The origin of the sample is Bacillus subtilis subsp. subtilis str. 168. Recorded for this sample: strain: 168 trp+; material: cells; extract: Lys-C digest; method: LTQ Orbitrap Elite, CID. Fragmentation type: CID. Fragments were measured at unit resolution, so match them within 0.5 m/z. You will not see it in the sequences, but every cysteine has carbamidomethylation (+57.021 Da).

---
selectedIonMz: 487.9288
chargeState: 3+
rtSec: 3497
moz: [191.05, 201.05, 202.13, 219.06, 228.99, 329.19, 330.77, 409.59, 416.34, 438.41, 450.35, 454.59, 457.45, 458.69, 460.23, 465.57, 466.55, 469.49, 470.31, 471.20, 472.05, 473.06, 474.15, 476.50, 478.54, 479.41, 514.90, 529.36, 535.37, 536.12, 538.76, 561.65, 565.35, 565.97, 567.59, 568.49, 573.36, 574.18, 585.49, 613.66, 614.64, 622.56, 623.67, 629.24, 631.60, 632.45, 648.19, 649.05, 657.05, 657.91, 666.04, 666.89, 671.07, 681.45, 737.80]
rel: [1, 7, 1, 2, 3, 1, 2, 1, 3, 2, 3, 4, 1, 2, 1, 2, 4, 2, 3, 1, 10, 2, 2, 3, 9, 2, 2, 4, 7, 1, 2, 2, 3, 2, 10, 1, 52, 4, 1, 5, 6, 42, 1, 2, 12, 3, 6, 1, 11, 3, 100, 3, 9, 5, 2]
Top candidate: MSNTELELLRQK (99%)
Mods: none | Calculated mass: 1460.7657 Da | Error: -0.8 ppm | Matched intensity: 44% | Backbone bonds with an ion: 5 of 11 | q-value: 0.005 | Protein: Protein AroA(G) (aroA, P39912) | Taxon: Bacillus subtilis | Neutral mass: 1460.765 Da | Stretches of unproven order: L6-K12
Fragment ions:
ion	m/z
y11++	666.04
y10++	622.56
y11-H2O++	657.05
b2-H2O+	201.05
y7++	450.35
y9++	565.35
y8++	514.90